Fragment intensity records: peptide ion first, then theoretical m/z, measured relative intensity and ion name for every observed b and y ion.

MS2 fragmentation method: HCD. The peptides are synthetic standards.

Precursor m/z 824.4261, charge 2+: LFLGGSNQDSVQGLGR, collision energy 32
175.1190 18 y1
232.1404 45 y2
261.1598 89 b2
345.2245 9 y3
374.2438 5 b3
402.2459 48 y4
530.3045 40 y5
629.3729 14 y6
694.3499 15 y14^2+
716.4050 50 y7
831.4319 49 y8
932.4472 6 b9
959.4905 28 y9
1073.5334 26 y10
1160.5654 20 y11
1217.5869 41 y12
1274.6084 100 y13
1387.6924 47 y14

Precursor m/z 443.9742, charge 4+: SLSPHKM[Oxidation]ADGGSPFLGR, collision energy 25
175.1190 6 y1
201.1234 24 b2
232.1404 40 y2
288.1554 8 b3
295.1765 51 y5^2+
345.2245 100 y3
395.5170 2 b12^3+
427.8679 2 b13^3+
463.5628 1 y13^3+
492.2929 44 y4
495.9138 2 y14^3+
522.2671 1 b5
524.9244 4 y15^3+
549.2559 9 b11^2+
589.3456 21 y5
592.7719 81 b12^2+
641.2982 4 b13^2+
714.8325 9 b14^2+
790.4206 1 y8
1184.5365 1 b12

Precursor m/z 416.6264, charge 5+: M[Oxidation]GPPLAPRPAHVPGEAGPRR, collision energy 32
175.1190 6 y1
205.0641 3 b2
278.6693 13 y5^2+
280.4876 16 y8^3+
302.1169 2 b3
343.1906 2 y6^2+
371.7014 19 y7^2+
420.2278 100 y8^2+
469.7620 9 y9^2+
499.6113 6 y14^3+
502.7709 4 b10^2+
523.2903 13 y15^3+
556.3314 2 y5
560.9850 12 y16^3+
571.3004 2 b11^2+
593.3359 11 y17^3+
622.3364 3 y12^2+
742.3954 2 y7
839.4482 3 y8
1004.5346 5 b10